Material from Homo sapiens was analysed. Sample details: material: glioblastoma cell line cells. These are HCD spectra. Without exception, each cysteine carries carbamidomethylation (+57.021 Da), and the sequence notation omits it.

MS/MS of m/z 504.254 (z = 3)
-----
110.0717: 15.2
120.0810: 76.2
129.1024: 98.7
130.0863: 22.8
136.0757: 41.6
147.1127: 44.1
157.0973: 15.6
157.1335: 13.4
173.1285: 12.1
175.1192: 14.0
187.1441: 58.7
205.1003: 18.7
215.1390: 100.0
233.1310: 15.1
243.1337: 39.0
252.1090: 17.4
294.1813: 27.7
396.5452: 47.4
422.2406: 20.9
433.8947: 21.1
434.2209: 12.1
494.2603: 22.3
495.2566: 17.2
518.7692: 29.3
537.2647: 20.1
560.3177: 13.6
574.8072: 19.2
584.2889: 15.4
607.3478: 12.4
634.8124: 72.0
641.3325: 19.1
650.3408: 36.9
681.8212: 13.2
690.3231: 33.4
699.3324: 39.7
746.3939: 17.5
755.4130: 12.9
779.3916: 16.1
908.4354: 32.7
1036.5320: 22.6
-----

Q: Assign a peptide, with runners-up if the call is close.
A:
#1 LQ[+0.9840]TMKEELDFQK (99%)

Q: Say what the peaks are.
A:
m/z 120.0810: imm. F
m/z 129.1024: y1-H2O
m/z 130.0863: y1-NH3
m/z 147.1127: y1
m/z 215.1390: a2
m/z 243.1337: b2
m/z 422.2406: y3
m/z 518.7692: y8++
m/z 537.2647: y4
m/z 584.2889: y9++
m/z 634.8124: y10++
m/z 690.3231: y11-H2O++
m/z 699.3324: y11++
m/z 779.3916: y6
m/z 908.4354: y7
m/z 1036.5320: y8

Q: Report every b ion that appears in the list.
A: b2.

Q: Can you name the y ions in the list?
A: y1, y3, y4, y6, y7, y8, y9, y10 and y11.

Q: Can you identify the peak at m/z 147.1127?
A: m/z 147.1127 is labelled y1, which refers to the last residue (K), charge 1+.

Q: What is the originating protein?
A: Prelamin-A/C (LMNA, P02545), residues 197 to 208.